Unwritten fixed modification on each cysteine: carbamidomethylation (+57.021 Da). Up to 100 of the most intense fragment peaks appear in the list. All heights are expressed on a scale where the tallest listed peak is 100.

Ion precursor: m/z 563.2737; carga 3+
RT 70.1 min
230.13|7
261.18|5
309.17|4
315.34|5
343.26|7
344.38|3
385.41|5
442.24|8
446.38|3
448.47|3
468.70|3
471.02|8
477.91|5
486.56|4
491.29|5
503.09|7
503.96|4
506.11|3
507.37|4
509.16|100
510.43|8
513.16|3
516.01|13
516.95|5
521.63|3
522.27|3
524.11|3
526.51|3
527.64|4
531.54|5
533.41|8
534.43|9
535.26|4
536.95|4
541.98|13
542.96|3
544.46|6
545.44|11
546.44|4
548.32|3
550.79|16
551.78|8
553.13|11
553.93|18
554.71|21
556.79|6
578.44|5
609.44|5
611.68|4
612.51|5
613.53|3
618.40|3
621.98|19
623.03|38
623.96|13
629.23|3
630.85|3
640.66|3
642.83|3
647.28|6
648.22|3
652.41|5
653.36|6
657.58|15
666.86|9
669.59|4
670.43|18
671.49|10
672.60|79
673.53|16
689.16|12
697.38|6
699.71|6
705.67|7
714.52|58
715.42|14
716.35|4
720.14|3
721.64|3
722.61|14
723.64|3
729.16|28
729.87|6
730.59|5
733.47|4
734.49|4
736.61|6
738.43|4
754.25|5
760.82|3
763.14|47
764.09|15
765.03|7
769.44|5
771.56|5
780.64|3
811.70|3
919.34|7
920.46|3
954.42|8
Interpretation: YPNASISWVQEEHK
Confidence: 0.99
Monoisotopic mass: 1686.8002 Da | Precursor error: -0.5 ppm | Backbone bonds with an ion: 7 of 13 | Neutral mass: 1686.799 Da | Residues the ladder does not order: S5-S7, Q10-K14
Fragment ions: 670.43 y5 | 769.44 y6 | 621.98 y10^2+ | 657.58 y11^2+ | 714.52 y12^2+ | 763.14 y13^2+ | 509.16 y13^3+ | 261.18 b2 | 733.47 b7 | 919.34 b8 | 671.49 y5 iso1 | 920.46 b8 iso1

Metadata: The sample was obtained from Magallana gigas. The sample: material: gill mitochondria; extract: phosphoprotein-enriched mitochondrial proteins. Proteolytic enzyme: trypsin. Ions fragmented via CID. Fragment masses are of low resolution, good to about 0.5 m/z.